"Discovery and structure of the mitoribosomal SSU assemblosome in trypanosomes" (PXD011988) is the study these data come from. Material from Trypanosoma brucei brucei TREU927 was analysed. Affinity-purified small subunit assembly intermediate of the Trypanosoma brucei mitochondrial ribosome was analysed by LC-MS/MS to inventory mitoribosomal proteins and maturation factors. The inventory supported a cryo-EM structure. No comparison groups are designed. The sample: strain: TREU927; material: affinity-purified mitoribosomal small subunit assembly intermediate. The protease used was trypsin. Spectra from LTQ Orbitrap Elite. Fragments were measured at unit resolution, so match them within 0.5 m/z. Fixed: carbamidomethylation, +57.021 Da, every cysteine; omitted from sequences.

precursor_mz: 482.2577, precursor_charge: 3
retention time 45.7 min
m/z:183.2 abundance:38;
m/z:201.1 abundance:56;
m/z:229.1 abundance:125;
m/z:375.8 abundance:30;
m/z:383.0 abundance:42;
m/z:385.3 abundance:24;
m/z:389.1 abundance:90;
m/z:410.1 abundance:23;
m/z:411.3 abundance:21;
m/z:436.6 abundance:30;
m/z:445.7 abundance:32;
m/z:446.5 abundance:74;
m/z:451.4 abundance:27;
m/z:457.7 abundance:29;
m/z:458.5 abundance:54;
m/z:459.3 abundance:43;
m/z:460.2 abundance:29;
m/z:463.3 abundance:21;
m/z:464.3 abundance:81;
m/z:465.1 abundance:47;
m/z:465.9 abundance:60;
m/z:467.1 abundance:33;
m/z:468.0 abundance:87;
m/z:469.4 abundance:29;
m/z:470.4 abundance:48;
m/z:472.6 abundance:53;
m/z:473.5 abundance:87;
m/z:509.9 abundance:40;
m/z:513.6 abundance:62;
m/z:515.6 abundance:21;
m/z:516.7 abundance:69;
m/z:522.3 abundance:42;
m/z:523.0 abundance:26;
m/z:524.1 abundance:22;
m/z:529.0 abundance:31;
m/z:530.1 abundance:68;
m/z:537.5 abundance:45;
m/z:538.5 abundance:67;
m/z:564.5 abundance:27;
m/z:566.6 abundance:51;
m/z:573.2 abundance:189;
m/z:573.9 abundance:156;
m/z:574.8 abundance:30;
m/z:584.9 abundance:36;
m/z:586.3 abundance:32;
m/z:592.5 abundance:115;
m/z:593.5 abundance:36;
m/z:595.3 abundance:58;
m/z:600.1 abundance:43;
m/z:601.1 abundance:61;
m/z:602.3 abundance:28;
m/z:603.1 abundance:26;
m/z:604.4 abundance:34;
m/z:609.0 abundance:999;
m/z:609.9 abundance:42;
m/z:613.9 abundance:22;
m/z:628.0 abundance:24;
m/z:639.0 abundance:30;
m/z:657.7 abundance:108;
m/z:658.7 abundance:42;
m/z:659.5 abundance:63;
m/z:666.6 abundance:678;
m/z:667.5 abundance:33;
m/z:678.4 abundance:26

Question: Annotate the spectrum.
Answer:
* 229.1 = b2
* 464.3 = y7-H2O++
* 473.5 = y7++
* 573.2 = y9++
* 609.0 = y10++
* 657.7 = y11-H2O++ or y11-NH3++
* 666.6 = y11++

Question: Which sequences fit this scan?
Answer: {"IDASLNTFIWHK": "highly likely, 95%"}

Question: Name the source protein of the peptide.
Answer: 60S ribosomal subunit protein L31, putative (Tb09.211.3270, Q38DH8), residues 127 to 138.

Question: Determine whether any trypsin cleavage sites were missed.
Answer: Zero.

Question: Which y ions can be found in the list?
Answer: y7, y9, y10 and y11.